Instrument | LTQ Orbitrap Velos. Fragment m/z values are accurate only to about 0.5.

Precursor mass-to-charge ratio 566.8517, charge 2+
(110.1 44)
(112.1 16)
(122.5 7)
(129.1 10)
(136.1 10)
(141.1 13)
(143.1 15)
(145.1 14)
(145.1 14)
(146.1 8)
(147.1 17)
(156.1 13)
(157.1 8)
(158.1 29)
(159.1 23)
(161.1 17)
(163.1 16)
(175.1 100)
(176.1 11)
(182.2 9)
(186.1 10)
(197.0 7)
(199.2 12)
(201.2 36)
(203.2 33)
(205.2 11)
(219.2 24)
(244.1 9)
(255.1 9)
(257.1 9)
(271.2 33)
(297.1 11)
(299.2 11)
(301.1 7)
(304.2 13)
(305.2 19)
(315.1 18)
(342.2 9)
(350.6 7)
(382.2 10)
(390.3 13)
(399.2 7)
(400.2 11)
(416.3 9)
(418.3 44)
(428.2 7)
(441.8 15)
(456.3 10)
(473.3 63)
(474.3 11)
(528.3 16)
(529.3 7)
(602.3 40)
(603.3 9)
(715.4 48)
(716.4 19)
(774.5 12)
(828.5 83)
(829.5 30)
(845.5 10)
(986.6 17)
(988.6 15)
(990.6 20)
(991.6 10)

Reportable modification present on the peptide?
Yes, it is modified: an iTRAQ 8-plex tag on the N-terminus.

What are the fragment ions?
y1 +R 175.1 | y2 +E 304.2 | y5 +ALN 602.3 | y6 +L 715.4 | y1-NH3 158.1 | y3-H2O 400.2 | a1 390.3 | b1 or y3 418.3 | y5+i 603.3 | y6+i 716.4

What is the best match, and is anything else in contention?
[+304.2054]-LLALNER [strong, 95%]

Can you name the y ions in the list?
y1, y2, y5 and y6.